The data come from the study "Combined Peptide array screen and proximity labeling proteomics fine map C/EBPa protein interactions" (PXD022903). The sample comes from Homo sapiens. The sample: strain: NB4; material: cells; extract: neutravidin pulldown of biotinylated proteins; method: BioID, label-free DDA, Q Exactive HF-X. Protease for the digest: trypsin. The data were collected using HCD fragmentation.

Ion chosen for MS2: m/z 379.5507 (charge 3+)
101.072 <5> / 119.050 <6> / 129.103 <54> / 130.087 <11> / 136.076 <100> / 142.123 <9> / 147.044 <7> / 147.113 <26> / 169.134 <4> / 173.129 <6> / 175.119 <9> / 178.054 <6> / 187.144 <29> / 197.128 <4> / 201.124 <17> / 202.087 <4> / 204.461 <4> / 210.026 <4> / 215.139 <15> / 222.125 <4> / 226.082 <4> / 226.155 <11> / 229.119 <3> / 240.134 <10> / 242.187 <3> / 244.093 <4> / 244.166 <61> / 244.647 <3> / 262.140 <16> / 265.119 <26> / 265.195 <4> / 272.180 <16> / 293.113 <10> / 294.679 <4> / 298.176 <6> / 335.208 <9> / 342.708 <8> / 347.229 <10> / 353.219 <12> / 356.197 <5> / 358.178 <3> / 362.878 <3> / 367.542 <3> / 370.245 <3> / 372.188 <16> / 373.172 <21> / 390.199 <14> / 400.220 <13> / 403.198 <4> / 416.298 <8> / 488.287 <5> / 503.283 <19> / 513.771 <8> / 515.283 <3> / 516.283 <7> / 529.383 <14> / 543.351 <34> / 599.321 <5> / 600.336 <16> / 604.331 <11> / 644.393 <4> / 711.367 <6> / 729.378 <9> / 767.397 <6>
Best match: QKLYTLQDK 99%
Mods: none
Chemical formula: C51H85N13O16
Calculated mass: 1135.6237 Da
Mass error: +5.7 ppm
Explained intensity: 42%
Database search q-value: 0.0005
Protein match: Fatty acid synthase (FASN, P49327)
Precursor neutral mass: 1135.630 Da
Residues the ladder does not order: Q1-L3
Marked peaks: a1 = 101.072, y1-H2O = 129.103, y1-NH3 = 130.087, imm(Y) = 136.076, y1 = 147.113, b2-NH3 = 240.134, y2 = 262.140, b3-NH3 = 353.219, b3 = 370.245, y3-H2O = 372.188, y3-NH3 = 373.172, y3 = 390.199, y4 = 503.283, b4-NH3 = 516.283, y5 = 604.331, y6 = 767.397